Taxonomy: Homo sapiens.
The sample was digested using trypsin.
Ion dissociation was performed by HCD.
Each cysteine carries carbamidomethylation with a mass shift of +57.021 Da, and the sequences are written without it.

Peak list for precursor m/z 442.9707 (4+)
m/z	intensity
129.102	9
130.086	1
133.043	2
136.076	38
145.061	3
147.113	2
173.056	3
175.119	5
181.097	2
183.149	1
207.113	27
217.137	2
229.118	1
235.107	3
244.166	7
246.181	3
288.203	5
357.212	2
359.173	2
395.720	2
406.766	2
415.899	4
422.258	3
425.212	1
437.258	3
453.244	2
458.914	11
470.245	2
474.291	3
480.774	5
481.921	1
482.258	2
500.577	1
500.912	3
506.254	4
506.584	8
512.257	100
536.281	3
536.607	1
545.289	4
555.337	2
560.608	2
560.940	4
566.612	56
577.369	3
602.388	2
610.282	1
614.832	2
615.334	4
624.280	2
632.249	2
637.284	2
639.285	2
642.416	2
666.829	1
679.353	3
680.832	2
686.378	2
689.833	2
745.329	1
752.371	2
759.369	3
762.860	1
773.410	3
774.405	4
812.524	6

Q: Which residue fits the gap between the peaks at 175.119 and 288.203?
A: Observed 113.084, residue mass 113.084, matched to leucine or isoleucine (L/I).

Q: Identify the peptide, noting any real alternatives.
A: AYCERQ(deam)GLSMRQIR
Probability correct: 98%

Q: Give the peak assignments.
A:
133.043,imm. C(cam)
136.076,imm. Y
175.119,y1
207.113,a2
235.107,b2
288.203,y2
395.720,y6++
415.899,y10+++
425.212,y13++++
458.914,y11+++
480.774,y8++
512.257,y12+++
555.337,y4-NH3
566.612,y13+++
614.832,y10-NH3++
679.353,y11-NH3++
686.378,y5-NH3
759.369,y12-NH3++
773.410,y6-NH3